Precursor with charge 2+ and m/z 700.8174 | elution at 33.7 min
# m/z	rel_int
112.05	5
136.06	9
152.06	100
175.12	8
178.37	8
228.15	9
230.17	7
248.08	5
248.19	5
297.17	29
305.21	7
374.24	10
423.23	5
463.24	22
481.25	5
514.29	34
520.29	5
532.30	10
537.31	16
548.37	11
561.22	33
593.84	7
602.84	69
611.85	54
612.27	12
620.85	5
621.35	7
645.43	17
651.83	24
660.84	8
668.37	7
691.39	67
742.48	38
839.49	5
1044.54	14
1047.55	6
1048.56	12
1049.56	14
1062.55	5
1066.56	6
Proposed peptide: [TMTpro]-S[Phospho]AS[Phospho]PGPPPAR (high)
Modifications: a TMTpro tag on the N-terminus, phosphorylation on S1 and phosphorylation on S3
Elemental formula: C48[13C]7H92N14[15N]2O22P2
Matched intensity: 21%
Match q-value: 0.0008
Organism: Mus musculus
Order not shown by the fragments: S1-S3, P4-G5, P6-A9
Marked peaks:
y1: 175.12
y2-H2O: 228.15
intact tag: 305.21
y4-NH3: 423.23
y5-NH3: 520.29
y5: 537.31
b3-H3PO4: 612.27
precursor-H3PO4^2+: 651.83
y7: 691.39

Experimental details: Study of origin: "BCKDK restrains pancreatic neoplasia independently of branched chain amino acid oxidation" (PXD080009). Biological source: Mus musculus. Recorded for this sample: material: pancreas tissue; extract: phosphopeptide enrichment (Fe-NTA). Digestion of the proteins employed trypsin. Measured on Orbitrap Fusion Lumos (HCD).